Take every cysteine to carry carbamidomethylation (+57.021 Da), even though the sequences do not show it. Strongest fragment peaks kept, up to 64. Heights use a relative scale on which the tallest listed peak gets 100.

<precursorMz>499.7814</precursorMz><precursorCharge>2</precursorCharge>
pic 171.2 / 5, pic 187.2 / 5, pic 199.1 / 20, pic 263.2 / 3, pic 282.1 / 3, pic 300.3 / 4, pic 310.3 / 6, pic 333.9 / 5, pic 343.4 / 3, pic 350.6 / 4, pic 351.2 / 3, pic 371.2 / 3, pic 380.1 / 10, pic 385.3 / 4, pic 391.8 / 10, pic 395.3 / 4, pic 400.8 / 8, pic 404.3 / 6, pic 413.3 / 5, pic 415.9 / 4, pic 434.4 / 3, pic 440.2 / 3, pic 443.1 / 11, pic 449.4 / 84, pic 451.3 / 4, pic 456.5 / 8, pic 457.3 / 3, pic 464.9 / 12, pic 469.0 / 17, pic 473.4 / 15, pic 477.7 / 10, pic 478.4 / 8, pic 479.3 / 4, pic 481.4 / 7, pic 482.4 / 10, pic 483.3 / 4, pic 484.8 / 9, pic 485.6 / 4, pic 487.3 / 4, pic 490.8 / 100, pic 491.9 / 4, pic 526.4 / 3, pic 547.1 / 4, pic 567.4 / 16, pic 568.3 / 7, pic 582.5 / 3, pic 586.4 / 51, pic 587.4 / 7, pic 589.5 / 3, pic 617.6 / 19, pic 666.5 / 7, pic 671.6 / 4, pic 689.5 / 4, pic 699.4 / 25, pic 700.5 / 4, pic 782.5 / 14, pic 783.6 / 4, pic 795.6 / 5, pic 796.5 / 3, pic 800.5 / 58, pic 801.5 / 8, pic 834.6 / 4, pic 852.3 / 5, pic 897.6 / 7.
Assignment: TPTILYYK [0.99]
Chemical formula: C49H75N9O13; Monoisotopic mass: 997.5484 Da; Matched intensity: 64%; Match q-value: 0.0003; Organism: Bacillus subtilis
Assigned peaks:
mz,ion
171.2,a2
199.1,b2
282.1,b3-18
300.3,b3
310.3,y2
391.8,y6-18^2+
395.3,b4-18
400.8,y6^2+
413.3,b4
449.4,y7^2+
473.4,y3
490.8,p-18^2+
526.4,b5
586.4,y4
587.4,y4 isotope
689.5,b6
699.4,y5
700.5,y5 isotope
782.5,y6-18
800.5,y6
801.5,y6 isotope
834.6,b7-18
897.6,y7

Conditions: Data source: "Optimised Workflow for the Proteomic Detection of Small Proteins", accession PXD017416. Species sampled: Bacillus subtilis subsp. subtilis str. 168. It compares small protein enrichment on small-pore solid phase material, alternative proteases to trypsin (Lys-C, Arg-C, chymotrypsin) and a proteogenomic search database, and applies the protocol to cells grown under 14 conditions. Digestion of the proteins employed trypsin. The fragmentation method was CID. Fragment tolerance: 0.5 m/z.